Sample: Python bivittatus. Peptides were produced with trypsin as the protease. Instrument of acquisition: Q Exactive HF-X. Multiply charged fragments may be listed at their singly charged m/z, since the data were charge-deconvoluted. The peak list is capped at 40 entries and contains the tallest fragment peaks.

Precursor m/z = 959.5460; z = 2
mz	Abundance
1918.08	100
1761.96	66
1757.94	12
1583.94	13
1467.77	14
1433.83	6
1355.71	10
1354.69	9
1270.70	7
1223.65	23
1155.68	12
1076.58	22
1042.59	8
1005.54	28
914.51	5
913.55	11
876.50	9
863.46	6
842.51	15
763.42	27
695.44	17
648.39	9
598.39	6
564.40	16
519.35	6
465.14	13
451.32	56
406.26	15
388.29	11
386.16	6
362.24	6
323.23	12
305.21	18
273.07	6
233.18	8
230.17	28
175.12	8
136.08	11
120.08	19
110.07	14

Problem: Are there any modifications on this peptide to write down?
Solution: Affirmative: a TMTpro tag on the N-terminus and a TMTpro tag on K11.

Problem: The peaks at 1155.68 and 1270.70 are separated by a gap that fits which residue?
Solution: For a gap of 115.02, the match is aspartate (D), with residue mass 115.03.

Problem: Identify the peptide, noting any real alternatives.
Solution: [+304.2071]-TLEDLEAFMLK[+304.2071] - firm, 99%

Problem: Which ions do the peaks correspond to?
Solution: 120.08 (immonium F) | 305.21 (tag ion) | 406.26 (b(1)) | 451.32 (y(1)) | 519.35 (b(2)) | 564.40 (y(2)) | 648.39 (b(3)) | 695.44 (y(3)) | 763.42 (b(4)) | 842.51 (y(4)) | 876.50 (b(5)) | 913.55 (y(5)) | 1005.54 (b(6)) | 1042.59 (y(6)) | 1076.58 (b(7)) | 1155.68 (y(7)) | 1223.65 (b(8)) | 1270.70 (y(8)) | 1354.69 (b(9)) | 1467.77 (b(10)) | 1918.08 (p)

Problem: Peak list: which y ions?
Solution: y1, y2, y3, y4, y5, y6, y7 and y8.

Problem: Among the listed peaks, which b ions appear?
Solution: b1, b2, b3, b4, b5, b6, b7, b8, b9 and b10.

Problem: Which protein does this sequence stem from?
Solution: Proton-coupled zinc antiporter SLC30A9, mitochondrial (SLC30A9, A0A9F2R0Y0), residues 491 to 501.

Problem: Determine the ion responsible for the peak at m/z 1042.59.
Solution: m/z 1042.59 is assigned as y(6), that is, the last 6 residues (EAFMLK), charge 1+.